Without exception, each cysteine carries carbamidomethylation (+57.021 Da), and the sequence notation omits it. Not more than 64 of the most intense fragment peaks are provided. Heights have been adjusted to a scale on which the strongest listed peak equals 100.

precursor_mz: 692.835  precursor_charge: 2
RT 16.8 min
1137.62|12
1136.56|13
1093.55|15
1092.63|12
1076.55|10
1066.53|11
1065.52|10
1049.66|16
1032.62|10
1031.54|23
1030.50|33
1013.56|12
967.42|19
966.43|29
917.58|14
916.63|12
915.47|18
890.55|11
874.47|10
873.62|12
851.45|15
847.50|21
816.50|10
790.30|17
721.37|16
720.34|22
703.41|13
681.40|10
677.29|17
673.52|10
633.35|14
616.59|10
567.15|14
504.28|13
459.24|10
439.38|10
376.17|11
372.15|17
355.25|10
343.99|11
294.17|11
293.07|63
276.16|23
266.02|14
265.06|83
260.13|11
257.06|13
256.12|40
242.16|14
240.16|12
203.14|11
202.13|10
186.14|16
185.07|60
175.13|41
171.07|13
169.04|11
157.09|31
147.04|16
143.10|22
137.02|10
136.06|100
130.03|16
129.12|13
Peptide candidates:
- IAAVDSM(+15.99)NQYTR: 0.99
Calculated monoisotopic mass: 1383.6453 Da
Bond coverage: 9 of 11
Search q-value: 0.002
Order not shown by the fragments: I1-A2, S6-M7
Explained peaks:
imm(Y) 136.06
a(2) 157.09
y(1) 175.13
b(2) 185.07
b(3) 256.12
y(2) 276.16
b(4) 355.25
y(3) 439.38
y(4) 567.15
y(5) 681.40
y(7) 915.47
y(7) isotope 916.63
y(8) 1030.50
y(8) isotope 1031.54

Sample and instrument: Sample: Sus scrofa domesticus. Recorded for this sample: strain: Yorkshire; material: seminal plasma extracellular vesicles; extract: ultracentrifugation-isolated vesicles, urea lysis, FASP trypsin digest. The protease used was trypsin. For these measurements the instrument was Orbitrap Fusion and fragmentation was done by HCD. Fragment m/z values are accurate only to about 0.5.